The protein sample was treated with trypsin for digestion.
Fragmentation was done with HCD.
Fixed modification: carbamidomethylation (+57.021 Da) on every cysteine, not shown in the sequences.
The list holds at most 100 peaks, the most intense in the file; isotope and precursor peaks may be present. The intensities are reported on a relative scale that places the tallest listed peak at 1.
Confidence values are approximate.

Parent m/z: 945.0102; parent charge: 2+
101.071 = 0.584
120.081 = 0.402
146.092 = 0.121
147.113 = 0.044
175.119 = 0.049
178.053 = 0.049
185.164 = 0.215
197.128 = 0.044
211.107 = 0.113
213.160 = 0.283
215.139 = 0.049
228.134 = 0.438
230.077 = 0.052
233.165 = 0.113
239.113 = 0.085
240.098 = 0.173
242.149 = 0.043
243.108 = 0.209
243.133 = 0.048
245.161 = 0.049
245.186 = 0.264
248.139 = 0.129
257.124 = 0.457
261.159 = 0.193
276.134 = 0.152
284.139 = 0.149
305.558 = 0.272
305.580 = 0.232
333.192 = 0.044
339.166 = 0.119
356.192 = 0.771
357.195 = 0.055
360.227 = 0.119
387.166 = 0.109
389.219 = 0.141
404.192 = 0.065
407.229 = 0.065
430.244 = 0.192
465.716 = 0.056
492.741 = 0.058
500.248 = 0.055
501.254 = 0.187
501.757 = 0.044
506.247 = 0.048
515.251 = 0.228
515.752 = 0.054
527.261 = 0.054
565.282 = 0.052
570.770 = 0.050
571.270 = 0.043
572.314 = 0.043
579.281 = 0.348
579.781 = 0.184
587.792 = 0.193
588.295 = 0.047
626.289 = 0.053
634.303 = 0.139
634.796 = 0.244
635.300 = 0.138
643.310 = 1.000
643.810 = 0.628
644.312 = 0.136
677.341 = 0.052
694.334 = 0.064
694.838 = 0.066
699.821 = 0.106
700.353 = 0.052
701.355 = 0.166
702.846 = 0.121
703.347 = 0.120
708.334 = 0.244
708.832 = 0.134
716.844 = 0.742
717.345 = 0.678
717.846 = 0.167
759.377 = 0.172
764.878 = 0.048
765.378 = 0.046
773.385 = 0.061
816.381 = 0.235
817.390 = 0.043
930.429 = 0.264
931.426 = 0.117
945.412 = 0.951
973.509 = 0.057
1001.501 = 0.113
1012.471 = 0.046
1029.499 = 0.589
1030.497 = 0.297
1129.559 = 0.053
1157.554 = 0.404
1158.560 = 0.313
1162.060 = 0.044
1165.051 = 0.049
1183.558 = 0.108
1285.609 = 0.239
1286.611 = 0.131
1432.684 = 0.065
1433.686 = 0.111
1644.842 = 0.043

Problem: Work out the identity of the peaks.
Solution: 245.186 (y2 +LL), 572.314 (b6), 701.355 (b7 +E), 816.381 (b8 +D), 930.429 (b9 +N), 465.716 (b9²⁺), 1029.499 (b10 +V), 515.251 (b10²⁺), 1157.554 (b11 +Q), 579.281 (b11²⁺), 1285.609 (b12 +Q), 643.310 (b12²⁺), 1432.684 (b13 +F), 716.844 (b13²⁺), 773.385 (b14²⁺ +L), 1644.842 (b15 +V), 1012.471 (b10-NH3), 506.247 (b10-H2O²⁺), 570.770 (b11-NH3²⁺), 634.303 (b12-H2O²⁺), 634.796 (b12-NH3²⁺), 708.334 (b13-NH3²⁺), 764.878 (b14-NH3²⁺), 1001.501 (a10), 1129.559 (a11), 185.164 (internal LV-CO), 213.160 (internal LV), 215.139 (internal IE-CO), 228.134 (internal VQ), 230.077 (internal DN), 233.165 (internal FL-CO), 243.133 (internal IE), 248.139 (internal QF-CO), 257.124 (internal QQ), 261.159 (internal FL), 276.134 (internal QF), 356.192 (internal VQQ), 360.227 (internal FLV), 389.219 (internal QFL), 404.192 (internal QQF), 101.071 (immonium Q), 120.081 (immonium F), 357.195 (internal VQQ+i), 515.752 (b10²⁺+i), 571.270 (b11-NH3²⁺+i), 579.781 (b11²⁺+i), 635.300 (b12-NH3²⁺+i), 643.810 (b12²⁺+i), 644.312 (b12²⁺+2i), 708.832 (b13-NH3²⁺+i), 717.345 (b13²⁺+i), 717.846 (b13²⁺+2i), 765.378 (b14-NH3²⁺+i), 817.390 (b8+i), 931.426 (b9+i), 1030.497 (b10+i), 1158.560 (b11+i), 1286.611 (b12+i), 1433.686 (b13+i)

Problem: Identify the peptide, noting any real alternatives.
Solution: SAGSRIEDNVQQFLVLL
Probability correct: 0.99

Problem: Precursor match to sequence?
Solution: The calculated m/z comes out at 945.0100, for an error of +0.2 ppm.